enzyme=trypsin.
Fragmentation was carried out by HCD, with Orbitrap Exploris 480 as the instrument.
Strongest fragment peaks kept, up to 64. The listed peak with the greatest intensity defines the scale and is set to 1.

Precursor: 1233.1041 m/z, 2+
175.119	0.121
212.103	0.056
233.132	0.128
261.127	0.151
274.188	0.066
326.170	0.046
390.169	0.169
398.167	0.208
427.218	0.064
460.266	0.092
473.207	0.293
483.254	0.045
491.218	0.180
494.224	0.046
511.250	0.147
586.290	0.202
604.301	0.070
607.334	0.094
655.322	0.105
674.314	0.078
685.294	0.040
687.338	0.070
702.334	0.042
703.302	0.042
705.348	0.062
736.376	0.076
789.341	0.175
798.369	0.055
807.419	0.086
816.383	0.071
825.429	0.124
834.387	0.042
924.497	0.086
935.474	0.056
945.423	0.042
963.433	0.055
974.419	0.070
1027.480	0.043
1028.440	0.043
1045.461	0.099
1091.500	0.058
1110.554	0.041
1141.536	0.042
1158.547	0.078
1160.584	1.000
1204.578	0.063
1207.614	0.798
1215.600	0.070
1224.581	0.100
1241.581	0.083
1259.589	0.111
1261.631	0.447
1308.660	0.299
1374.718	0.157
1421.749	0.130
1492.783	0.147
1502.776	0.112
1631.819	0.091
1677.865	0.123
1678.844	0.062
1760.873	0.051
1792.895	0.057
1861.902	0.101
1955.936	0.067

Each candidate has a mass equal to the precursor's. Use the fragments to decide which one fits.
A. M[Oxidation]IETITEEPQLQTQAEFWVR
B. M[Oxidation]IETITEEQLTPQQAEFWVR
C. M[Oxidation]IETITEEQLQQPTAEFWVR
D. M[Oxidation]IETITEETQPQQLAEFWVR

Selected: B, M[Oxidation]IETITEEQLTPQQAEFWVR. Totals of matched b and y ions: 18 for A, 23 for B, 21 for C and 17 for D.

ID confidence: confident
Assigned peaks:
175.119: y1
233.132: a2
261.127: b2
274.188: y2
326.170: b3-CH4SO
390.169: b3
427.218: b4-CH4SO
460.266: y3
473.207: b4-H2O
491.218: b4
586.290: b5-H2O
604.301: b5
607.334: y4
687.338: b6-H2O
705.348: b6
736.376: y5
807.419: y6
816.383: b7-H2O
834.387: b7
935.474: y7
945.423: b8-H2O
963.433: b8
1091.500: b9
1160.584: y9
1204.578: b10
1224.581: parent-NH3++
1261.631: y10
1374.718: y11
1502.776: y12
1631.819: y13
1760.873: y14
1861.902: y15